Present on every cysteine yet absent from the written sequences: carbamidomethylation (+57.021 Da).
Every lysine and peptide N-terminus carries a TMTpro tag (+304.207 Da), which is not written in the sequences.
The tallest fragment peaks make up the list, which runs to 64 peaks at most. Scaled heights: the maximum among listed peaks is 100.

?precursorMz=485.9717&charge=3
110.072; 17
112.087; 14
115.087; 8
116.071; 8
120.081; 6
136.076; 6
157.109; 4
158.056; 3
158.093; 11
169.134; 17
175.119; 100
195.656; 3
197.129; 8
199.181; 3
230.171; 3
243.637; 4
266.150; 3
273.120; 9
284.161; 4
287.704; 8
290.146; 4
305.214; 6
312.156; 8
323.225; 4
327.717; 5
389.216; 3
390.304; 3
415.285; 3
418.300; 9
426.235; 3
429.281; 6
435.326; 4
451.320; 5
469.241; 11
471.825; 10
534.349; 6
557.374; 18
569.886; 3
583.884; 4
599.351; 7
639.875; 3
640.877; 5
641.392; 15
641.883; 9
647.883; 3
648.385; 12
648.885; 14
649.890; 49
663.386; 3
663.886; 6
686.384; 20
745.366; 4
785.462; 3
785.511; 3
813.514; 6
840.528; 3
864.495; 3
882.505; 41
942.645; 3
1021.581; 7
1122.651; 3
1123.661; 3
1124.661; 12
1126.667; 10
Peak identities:
m/z 175.119: y1 +R
m/z 290.146: y2 +D
m/z 389.216: y3 +V
m/z 243.637: y4++ +P
m/z 599.351: y5 +L
m/z 686.384: y6 +S
m/z 882.505: y8 +PV
m/z 418.300: b1 +I
m/z 287.704: b2++ +R
m/z 429.281: b5++ +PVS
m/z 534.349: b7++ +LP
m/z 583.884: b8++ +V
m/z 641.392: b9++ +D
m/z 157.109: y1-H2O
m/z 158.093: y1-NH3
m/z 273.120: y2-NH3
m/z 469.241: y4-NH3
m/z 864.495: y8-H2O
m/z 1021.581: y9-NH3
m/z 557.374: b2-NH3
m/z 327.717: b3-NH3++
m/z 840.528: b5-NH3
m/z 390.304: a1
m/z 169.134: PV-CO internal
m/z 197.129: PV internal
m/z 266.150: PVS-H2O internal
m/z 284.161: PVS internal
m/z 312.156: PVD internal
m/z 112.087: Imm-R-NH3
m/z 305.214: cleaved tag
Possible peptides:
1. IRPVSLPVDR - 0.99
PTMs: only the fixed ones | Chemical formula: C59[13C]7H115N17[15N]2O17 | Precursor error: +2.7 ppm | Matched intensity: 60% | Cleavages seen: 8 of 9 | Species: Homo sapiens

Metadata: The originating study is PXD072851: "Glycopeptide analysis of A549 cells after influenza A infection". Sample details: organism: Homo sapiens; influenza A virus; strain: A549; material: cells; fraction: F13. Digestion was done with trypsin. How were the ions fragmented? By HCD.